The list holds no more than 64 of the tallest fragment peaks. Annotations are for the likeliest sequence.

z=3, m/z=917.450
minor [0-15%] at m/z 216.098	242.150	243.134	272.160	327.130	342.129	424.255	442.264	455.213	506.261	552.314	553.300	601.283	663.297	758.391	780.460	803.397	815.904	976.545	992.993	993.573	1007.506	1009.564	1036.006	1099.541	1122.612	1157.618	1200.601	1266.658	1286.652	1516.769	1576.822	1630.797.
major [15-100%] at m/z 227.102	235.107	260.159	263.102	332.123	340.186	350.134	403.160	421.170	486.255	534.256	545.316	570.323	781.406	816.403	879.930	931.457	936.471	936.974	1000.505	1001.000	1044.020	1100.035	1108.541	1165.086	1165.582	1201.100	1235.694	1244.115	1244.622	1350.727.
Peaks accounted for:
216.098: SQ internal
235.107: a2
242.150: QL internal
243.134: LE internal
263.102: b2
272.160: SAL internal
332.123: b3-H2O
350.134: b3
403.160: b4-H2O
421.170: b4
506.261: a5
534.256: b5
545.316: y4
663.297: b6
758.391: y12²⁺
803.397: y6
815.904: y13²⁺
816.403: y13²⁺ 13C
879.930: y14²⁺
931.457: y7
936.471: y15²⁺
936.974: y15²⁺ 13C
1000.505: y16²⁺
1001.000: y16²⁺ 13C
1044.020: y17²⁺
1099.541: y18-H2O²⁺
1100.035: y18-NH3²⁺
1108.541: y18²⁺
1157.618: y9
1165.086: y19²⁺
1165.582: y19²⁺ 13C
1200.601: y20²⁺
1201.100: y20²⁺ 13C
1244.115: y21²⁺
1244.622: y21²⁺ 13C
1630.797: y13
Possible peptides:
* DFSALESQLQDTQELLQEENRQK via the M+1 peak [0.90]
PTMs: none; Calculated monoisotopic mass: 2748.3202 Da; Species: Homo sapiens

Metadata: Organism: Homo sapiens. SILAC-labelled A549 cells stimulated with TNF-alpha; tryptic digests enriched for phosphopeptides (TiO2) or diGly peptides (anti-K-GG, SCX fractions); FLAG-TNF receptor complex pull-downs separated by SDS-PAGE with in-gel digestion; LC-MS/MS on Q Exactive. Sample conditions: strain: A549; material: cells; treatment: TNF-alpha; extract: FLAG-TNF receptor complex pull-down, in-gel digestion; method: SILAC labelling; fraction: 2. The peptides come from proteins digested with trypsin. Tandem mass spectra were obtained by HCD.